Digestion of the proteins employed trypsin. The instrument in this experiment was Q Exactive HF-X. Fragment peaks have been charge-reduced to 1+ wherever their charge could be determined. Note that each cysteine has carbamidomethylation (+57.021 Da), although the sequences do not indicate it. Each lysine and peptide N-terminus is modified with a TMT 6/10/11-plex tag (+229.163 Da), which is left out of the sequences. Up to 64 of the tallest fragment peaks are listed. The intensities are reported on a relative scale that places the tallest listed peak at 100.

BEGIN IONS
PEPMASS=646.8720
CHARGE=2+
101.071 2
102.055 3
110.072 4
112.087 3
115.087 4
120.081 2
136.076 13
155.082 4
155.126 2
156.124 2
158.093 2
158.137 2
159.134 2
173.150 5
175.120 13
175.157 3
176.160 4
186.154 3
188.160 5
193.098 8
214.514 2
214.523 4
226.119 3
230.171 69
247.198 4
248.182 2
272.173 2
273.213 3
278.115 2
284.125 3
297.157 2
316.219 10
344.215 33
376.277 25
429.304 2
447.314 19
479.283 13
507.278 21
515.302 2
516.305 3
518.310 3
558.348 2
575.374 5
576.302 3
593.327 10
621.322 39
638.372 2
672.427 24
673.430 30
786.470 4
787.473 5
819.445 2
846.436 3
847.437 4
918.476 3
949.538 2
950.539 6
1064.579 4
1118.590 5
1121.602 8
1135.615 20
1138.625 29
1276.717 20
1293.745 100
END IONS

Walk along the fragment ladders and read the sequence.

Charge 2+ and m/z 646.8720 put the neutral mass of the precursor at 1291.729 Da.

y ions in order from the C-terminus, measured from water plus a proton (19.018):
y1 376.277: +357.259 = K(+229.16)
y2 447.314: +71.037 = A
y3 575.374: +128.060 = Q
y4 672.427: +97.053 = P
y5 786.470: +114.043 = N
y6 949.538: +163.068 = Y
Remainder from the last y ion to MH+: 343.20 = N with the terminal +229.16

Reading from the N-terminal end, the b series starts at a proton (1.007):
b1 344.215: +343.208 = N with the terminal +229.16
b2 507.278: +163.063 = Y
b3 621.322: +114.044 = N
b5 846.436: +225.114 = possibly P + Q (order not shown)
(MH+ - H2O) less the final b ion: 428.29 = possibly A + K(+229.16) (order not shown)

Match = NYNPQAK, mass (calc.) = 1291.729 Da.

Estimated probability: 99%
Fragment assignments: 376.277: y1; 447.314: y2; 575.374: y3; 672.427: y4; 786.470: y5; 949.538: y6; 344.215: b1; 507.278: b2; 621.322: b3; 846.436: b5; 429.304: y2-H2O; 558.348: y3-NH3; 316.219: a1; 479.283: a2; 593.327: a3; 297.157: int PQA; 101.071: immonium Q; 136.076: immonium Y; 230.171: cleaved tag